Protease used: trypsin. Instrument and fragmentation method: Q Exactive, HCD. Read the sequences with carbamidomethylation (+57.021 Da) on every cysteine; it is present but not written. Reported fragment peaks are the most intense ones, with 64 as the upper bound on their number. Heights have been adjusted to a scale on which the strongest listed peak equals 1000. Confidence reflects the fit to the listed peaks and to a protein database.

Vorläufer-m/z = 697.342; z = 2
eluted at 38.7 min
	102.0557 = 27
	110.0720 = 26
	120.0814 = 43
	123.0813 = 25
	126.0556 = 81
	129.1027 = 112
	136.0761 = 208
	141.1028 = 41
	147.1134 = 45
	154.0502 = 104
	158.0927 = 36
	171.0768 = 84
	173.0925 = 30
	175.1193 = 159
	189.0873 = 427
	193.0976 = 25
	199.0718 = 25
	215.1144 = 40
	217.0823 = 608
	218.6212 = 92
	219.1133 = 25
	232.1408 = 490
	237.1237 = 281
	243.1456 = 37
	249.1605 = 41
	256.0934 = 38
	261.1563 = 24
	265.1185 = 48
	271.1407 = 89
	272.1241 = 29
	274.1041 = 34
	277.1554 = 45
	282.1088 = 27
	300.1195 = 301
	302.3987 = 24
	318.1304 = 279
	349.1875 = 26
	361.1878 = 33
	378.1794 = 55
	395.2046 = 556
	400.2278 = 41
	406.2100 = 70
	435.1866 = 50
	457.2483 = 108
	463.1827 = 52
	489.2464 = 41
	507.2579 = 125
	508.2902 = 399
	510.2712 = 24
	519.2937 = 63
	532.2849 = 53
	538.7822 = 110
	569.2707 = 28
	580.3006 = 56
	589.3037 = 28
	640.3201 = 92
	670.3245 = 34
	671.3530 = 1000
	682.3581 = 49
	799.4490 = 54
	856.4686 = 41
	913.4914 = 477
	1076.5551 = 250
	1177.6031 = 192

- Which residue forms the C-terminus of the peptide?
  The residue is arginine (R).

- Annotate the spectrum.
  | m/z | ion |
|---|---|
| 102.06 | immonium E |
| 136.08 | immonium Y |
| 158.09 | y1-NH3 |
| 175.12 | y1 |
| 189.09 | a2 |
| 199.07 | b2-H2O |
| 215.11 | y2-NH3 |
| 217.08 | b2 |
| 232.14 | y2 |
| 237.12 | internal-TY-CO |
| 249.16 | internal-YL-CO |
| 265.12 | internal-TY |
| 277.16 | internal-YL |
| 300.12 | b3-H2O |
| 318.13 | b3 |
| 378.18 | y3-NH3 |
| 395.20 | y3 |
| 406.21 | internal-YK(gg) |
| 435.19 | b6-NH3²⁺ |
| 457.25 | y6²⁺ |
| 463.18 | b4-H2O |
| 489.25 | internal-TYK(gg)-H2O |
| 507.26 | internal-TYK(gg) |
| 508.29 | y4 |
| 519.29 | internal-K(gg)YL |
| 538.78 | y7²⁺ |
| 569.27 | internal-YK(gg)Y |
| 580.30 | y8-H2O²⁺ |
| 589.30 | y8²⁺ |
| 670.32 | internal-TYK(gg)Y |
| 671.35 | y5 |
| 682.36 | internal-YK(gg)YL |
| 913.49 | y6 |
| 1076.56 | y7 |
| 1177.60 | y8 |

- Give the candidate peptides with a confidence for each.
  SETYK(gg)YLYGR
ID confidence: 0.99

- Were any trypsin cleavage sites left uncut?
  There are none.

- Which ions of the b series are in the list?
  b2 and b3.

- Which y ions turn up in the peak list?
  y1, y2, y3, y4, y5, y6, y7 and y8.